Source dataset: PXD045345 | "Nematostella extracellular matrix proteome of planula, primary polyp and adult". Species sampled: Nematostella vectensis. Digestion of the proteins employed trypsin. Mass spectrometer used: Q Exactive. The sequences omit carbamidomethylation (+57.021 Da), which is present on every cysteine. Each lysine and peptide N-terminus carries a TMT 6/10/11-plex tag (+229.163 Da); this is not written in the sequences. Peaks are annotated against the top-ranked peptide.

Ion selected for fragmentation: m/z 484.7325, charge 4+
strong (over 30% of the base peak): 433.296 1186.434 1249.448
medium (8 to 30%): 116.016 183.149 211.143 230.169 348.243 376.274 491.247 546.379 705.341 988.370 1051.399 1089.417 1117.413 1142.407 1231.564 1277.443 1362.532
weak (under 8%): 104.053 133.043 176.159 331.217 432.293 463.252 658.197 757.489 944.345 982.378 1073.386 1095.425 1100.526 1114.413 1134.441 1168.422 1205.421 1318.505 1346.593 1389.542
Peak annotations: 376.274 -> y1 +K, 433.296 -> y2 +G, 546.379 -> y3 +L, 1100.526 -> y7, 1231.564 -> y8 +M, 1346.593 -> y9 +D, 331.217 -> b1 +T, 491.247 -> b2 +C, 705.341 -> b4 +VD, 1117.413 -> b7 +MNE[+37.9469], 1277.443 -> b8 +C, 463.252 -> a2, 1089.417 -> a7, 1249.448 -> a8, 104.053 -> imm(M), 133.043 -> imm(C(cam)), 230.169 -> tag ion
Putative IDs:
* TCVDMNECILGK with a calcium ion in place of two protons (+37.947 Da); the site is not settled 90%
Observed mass: 1934.901 Da